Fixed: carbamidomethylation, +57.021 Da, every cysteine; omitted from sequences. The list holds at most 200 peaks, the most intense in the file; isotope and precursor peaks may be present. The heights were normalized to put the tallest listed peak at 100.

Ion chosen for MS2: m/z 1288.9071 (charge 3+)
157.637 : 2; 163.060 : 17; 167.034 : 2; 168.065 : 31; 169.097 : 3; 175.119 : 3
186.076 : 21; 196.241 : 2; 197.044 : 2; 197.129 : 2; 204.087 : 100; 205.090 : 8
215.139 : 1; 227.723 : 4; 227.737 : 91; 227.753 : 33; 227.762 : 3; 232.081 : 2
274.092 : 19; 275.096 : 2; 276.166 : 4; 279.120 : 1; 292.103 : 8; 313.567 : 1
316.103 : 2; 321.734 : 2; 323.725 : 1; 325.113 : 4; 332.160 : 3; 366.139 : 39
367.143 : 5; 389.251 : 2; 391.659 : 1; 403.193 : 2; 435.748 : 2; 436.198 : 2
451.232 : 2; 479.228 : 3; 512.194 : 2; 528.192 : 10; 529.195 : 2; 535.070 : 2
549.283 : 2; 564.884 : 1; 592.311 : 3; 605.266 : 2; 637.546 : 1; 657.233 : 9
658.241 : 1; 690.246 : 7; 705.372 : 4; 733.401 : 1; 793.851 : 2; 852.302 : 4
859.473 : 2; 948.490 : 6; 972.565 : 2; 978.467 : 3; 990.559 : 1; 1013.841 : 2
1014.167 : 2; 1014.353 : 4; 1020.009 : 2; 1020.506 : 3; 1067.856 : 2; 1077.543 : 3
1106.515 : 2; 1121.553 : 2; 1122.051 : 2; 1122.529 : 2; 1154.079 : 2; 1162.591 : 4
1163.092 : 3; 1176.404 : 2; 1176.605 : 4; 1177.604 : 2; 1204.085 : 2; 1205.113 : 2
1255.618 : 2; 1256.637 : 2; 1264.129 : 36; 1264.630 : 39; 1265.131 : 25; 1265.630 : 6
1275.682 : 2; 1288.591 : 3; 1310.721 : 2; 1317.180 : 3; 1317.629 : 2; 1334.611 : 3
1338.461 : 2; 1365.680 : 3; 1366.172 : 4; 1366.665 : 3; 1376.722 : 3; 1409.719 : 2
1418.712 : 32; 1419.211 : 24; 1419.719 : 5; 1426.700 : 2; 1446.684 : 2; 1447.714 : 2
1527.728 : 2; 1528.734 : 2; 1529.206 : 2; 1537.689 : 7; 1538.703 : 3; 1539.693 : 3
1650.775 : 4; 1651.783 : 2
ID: ITAPAYFILGGNQSGEGCVITR plus an N-glycan near 1541 Da; its composition is open, fairly high, 90%
Neutral mass: 3863.699 Da
Fragment matches: y1 (175.119), y2 (276.166), y3 (389.251), y6 (705.372), y9 (978.467), y13 (1334.611), y19(2+) (1020.009), b2 (215.139), b9 (990.559), b2-18 (197.129), b8-18 (859.473), HexNAc-2H2O (168.065), HexNAc-H2O (186.076), HexNAc (204.087), HexHexNAc (366.139), Hex2HexNAc (528.192), Y0(2+) (1162.591), Y1(2+) (1264.129), Y2(2+) (1365.680), Y3(2+) (1446.684), Y4(2+) (1527.728), int(AP) (169.097), int(PAY) (332.160), int(PAYF) (479.228), int(PAYFI) (592.311), HexNAc 13C (205.090), HexHexNAc 13C (367.143), Hex2HexNAc 13C (529.195), y19(2+) 13C (1020.506), Y0(2+) 13C (1163.092), Y1(2+) 13C (1264.630), Y1(2+) 13C2 (1265.131), Y1(2+) 13C3 (1265.630), Y2(2+) 13C (1366.172), Y2(2+) 13C2 (1366.665)

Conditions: The digestion used trypsin. Fragmentation was done with HCD.